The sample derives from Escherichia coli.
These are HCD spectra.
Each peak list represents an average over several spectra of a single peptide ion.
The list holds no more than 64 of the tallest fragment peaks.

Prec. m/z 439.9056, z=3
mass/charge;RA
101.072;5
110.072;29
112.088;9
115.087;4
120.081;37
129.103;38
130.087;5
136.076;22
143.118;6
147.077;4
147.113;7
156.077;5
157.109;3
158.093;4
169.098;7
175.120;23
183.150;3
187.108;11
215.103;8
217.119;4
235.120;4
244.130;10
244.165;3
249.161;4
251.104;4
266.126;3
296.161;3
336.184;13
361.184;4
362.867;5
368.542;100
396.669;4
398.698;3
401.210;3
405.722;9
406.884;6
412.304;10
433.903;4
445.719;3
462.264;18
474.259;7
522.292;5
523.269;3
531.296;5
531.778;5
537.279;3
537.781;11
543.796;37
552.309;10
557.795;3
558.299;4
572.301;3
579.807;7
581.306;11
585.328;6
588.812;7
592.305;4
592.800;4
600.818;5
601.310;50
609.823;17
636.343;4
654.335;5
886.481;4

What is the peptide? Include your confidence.
VDYLRPGRGER (99%)

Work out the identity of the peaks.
[(368.542, "y(9)+++"), (601.310, "y(10)-NH3++"), (543.796, "y(9)-NH3++"), (175.120, "y(1)+"), (136.076, "imm Y"), (462.264, "y(8)-NH3++"), (609.823, "y(10)++"), (336.184, "y(6)++"), (187.108, "a(2)+"), (552.309, "y(9)++"), (405.722, "y(7)-NH3++"), (112.088, "imm R-NH3"), (215.103, "b(2)+"), (406.884, "y(10)+++"), (654.335, "y(6)-NH3+"), (600.818, "y(10)-H2O++"), (433.903, "prec-H2O+++"), (361.184, "y(3)+"), (158.093, "y(1)-NH3+"), (572.301, "b(10)++"), (157.109, "y(1)-H2O+")]